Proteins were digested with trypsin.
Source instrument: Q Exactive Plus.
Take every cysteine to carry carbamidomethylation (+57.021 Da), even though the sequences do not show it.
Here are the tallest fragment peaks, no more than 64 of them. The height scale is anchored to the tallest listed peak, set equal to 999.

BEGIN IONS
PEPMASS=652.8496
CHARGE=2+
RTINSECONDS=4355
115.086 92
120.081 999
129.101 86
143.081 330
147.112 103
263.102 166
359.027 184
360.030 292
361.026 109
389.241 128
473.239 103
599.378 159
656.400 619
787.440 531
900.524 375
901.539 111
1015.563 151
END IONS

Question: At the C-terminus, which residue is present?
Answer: K (lysine).

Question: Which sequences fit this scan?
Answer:
1. AAFDLMGPIIEK (prob. 99%)

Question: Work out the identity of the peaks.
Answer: y1 = 147.112 | y3 = 389.241 | y5 = 599.378 | y6 = 656.400 | y7 = 787.440 | y8 = 900.524 | b2 = 143.081 | a2 = 115.086 | internal FD = 263.102 | Imm-F = 120.081